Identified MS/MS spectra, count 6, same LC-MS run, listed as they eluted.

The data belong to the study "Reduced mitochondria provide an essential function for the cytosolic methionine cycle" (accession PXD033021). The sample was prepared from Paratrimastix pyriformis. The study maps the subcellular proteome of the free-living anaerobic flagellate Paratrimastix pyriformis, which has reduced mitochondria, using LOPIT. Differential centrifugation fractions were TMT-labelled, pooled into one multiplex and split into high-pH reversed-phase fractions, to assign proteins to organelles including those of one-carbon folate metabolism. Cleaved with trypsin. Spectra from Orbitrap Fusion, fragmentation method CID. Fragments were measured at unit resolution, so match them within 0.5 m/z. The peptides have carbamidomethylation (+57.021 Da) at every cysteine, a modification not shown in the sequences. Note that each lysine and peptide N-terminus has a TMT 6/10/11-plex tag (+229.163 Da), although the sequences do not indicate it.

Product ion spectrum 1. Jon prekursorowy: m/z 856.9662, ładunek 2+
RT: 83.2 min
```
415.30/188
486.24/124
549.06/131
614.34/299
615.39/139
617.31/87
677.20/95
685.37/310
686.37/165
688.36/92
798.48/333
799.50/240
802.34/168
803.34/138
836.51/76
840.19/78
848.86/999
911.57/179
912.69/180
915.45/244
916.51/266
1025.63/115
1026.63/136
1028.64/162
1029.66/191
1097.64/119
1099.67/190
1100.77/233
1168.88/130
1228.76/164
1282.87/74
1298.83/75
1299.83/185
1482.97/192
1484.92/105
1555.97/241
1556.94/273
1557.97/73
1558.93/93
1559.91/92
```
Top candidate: GQAQAILNAANAEGR 99%
Peak labels:
b2: 415.30
b3: 486.24
b4: 614.34
b4 M+1: 615.39
y6: 617.31
b5: 685.37
b5 M+1: 686.37
y7: 688.36
b6: 798.48
y8: 802.34
p-NH3(2+): 848.86
b7: 911.57
y9: 915.45
b8: 1025.63
y10: 1028.64
y11: 1099.67
y13: 1298.83

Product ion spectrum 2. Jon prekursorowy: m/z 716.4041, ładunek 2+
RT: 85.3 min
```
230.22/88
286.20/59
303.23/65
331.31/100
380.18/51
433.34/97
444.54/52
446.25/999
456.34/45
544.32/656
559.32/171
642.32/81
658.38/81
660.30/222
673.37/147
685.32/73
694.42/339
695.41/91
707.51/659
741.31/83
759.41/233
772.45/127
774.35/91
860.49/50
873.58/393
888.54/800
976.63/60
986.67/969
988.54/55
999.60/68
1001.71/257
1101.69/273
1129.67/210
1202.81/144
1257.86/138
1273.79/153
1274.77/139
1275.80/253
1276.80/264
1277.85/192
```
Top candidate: TDITVELQQR 99%
Peak labels:
y2-NH3: 286.20
b1: 331.31
b2: 446.25
y4: 544.32
b3: 559.32
b4-H2O: 642.32
b4: 660.30
y5: 673.37
p-H2O(2+): 707.51
b5-H2O: 741.31
b5: 759.41
y6: 772.45
a6: 860.49
y7: 873.58
b6: 888.54
y8: 986.67
b7: 1001.71
y9: 1101.69
b8: 1129.67
b9: 1257.86

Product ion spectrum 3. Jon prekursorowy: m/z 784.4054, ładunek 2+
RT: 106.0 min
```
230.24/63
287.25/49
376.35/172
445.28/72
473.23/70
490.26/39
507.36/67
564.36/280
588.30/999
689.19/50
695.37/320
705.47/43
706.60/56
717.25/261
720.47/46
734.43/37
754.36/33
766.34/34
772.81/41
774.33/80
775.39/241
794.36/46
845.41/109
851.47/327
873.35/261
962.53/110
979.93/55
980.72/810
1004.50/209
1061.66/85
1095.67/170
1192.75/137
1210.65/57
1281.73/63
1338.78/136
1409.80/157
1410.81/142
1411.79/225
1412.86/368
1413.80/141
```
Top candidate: GWDEGVMGMK 99%
Peak labels:
b1: 287.25
y1: 376.35
a2: 445.28
b2: 473.23
y2-NH3: 490.26
y2: 507.36
y3: 564.36
b3: 588.30
a4: 689.19
y4: 695.37
b4: 717.25
b5: 774.33
p-H2O(2+): 775.39
y5: 794.36
a6: 845.41
y6: 851.47
b6: 873.35
y7-H2O: 962.53
y7: 980.72
b7: 1004.50
b8: 1061.66
y8: 1095.67
b9: 1192.75
y9: 1281.73

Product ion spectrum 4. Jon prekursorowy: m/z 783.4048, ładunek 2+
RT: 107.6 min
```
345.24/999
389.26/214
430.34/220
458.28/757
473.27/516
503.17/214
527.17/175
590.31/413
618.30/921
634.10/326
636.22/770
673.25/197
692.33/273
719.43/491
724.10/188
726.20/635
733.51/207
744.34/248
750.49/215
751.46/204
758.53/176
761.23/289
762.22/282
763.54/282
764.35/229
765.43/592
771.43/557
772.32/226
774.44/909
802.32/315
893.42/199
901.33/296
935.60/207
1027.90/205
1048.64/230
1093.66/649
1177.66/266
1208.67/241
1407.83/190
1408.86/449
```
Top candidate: QDAEEVFETLR 99%
Peak labels:
y3: 389.26
b2: 473.27
b3-NH3: 527.17
b4: 673.25
p-H2O(2+): 774.44
b5: 802.32
y7: 893.42
b6: 901.33
b7: 1048.64
y9: 1093.66
b8: 1177.66
y10: 1208.67

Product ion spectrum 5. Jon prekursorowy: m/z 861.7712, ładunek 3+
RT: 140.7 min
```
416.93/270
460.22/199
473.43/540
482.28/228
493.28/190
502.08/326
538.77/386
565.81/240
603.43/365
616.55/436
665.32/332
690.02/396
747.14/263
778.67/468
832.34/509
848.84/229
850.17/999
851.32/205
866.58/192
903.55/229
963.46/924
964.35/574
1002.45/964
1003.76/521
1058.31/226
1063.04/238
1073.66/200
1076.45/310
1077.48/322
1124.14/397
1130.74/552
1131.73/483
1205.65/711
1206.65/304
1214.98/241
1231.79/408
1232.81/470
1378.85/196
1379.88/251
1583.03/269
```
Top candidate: DDCETLLEFTGAHSLTLLYR 99%
Peak labels:
b2: 460.22
b6(2+): 482.28
y8(2+): 502.08
y10(2+): 565.81
y11(2+): 616.55
y5: 665.32
y12(2+): 690.02
b11-H2O(2+) or y19(3+): 747.14
y6: 778.67
b5-H2O: 832.34
b5: 850.17
b5 M+1: 851.32
b14(2+): 903.55
b6: 963.46
b6 M+1: 964.35
y8: 1002.45
b17-H2O(2+): 1058.31
y18(2+): 1063.04
y9: 1073.66
b7: 1076.45
y10: 1130.74
y10 M+1: 1131.73
y11: 1231.79
y12: 1378.85

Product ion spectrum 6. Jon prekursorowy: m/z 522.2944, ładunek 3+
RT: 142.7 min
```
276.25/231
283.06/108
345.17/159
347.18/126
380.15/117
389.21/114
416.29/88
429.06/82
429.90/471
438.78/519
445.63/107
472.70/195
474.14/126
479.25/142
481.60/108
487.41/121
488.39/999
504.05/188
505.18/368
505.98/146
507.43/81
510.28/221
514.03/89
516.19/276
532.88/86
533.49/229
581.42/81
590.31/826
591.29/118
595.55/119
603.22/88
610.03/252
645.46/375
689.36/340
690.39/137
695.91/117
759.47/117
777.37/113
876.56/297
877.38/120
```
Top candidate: AFIESVVGWATR 99%
Peak labels:
y2: 276.25
y6(2+): 345.17
y3: 347.18
b6-H2O(2+): 429.90
b7-H2O(2+): 479.25
b7(2+): 488.39
y5: 590.31
y5 M+1: 591.29
b9(2+): 610.03
b10(2+): 645.46
y6: 689.36
b11(2+): 695.91
b5-H2O: 759.47
b5: 777.37
b6: 876.56
b6 M+1: 877.38